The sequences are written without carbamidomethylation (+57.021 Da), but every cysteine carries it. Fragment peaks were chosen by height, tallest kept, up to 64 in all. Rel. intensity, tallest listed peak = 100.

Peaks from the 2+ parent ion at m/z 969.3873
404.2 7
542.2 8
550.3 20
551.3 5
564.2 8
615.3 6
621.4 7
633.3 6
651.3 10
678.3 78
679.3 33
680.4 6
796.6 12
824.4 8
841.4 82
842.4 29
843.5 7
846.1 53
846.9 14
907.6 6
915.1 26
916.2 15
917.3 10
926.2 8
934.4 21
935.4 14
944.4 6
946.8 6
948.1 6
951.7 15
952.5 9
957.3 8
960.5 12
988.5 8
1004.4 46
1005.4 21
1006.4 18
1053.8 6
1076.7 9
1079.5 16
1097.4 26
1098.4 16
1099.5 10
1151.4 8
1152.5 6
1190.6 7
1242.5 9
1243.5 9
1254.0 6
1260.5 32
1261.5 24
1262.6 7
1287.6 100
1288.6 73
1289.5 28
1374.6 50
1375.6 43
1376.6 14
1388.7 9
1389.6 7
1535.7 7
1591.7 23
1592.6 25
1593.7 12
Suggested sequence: SCVGCSPWYYGANCEK - near certain, 99%
Mods: only the fixed ones
Formula: C82H116N22O27S3
Calculated mass: 1936.7542 Da
Mass error: +3.0 ppm
Intensity explained: 76%
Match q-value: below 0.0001
Stretches of unproven order: N13-K16
What each peak is: y4 = 550.3, y5 +A = 621.4, y6 +G = 678.3, y7 +Y = 841.4, y8 +Y = 1004.4, y9 +W = 1190.6, y10 +P = 1287.6, y11 +S = 1374.6, y13 +GC = 1591.7, y13^2 = 796.6, y14^2 +V = 846.1, y15^2 +C = 926.2, b4 = 404.2, b5 +C = 564.2, b6 +S = 651.3, b8 +PW = 934.4, b9 +Y = 1097.4, b10 +Y = 1260.5, b12 +GA = 1388.7, y7-NH3 = 824.4, b6-H2O = 633.3, b9-H2O = 1079.5, b10-H2O = 1242.5, precursor-H2O^2 = 960.5, y4 iso1 = 551.3, y6 iso1 = 679.3, y7 iso1 = 842.4, b8 iso1 = 935.4, y8 iso1 = 1005.4, b9 iso1 = 1098.4, b10 iso1 = 1261.5, y10 iso1 = 1288.6, y11 iso1 = 1375.6, b12 iso1 = 1389.6, y13 iso1 = 1592.6

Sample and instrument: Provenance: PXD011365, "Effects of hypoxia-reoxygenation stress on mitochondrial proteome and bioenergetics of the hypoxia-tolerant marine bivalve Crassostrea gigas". Organism(s): Magallana gigas. Conditions of this sample: material: gill mitochondria; extract: phosphoprotein-enriched mitochondrial proteins. Proteins were digested with trypsin. Fragments were measured at unit resolution, so match them within 0.5 m/z.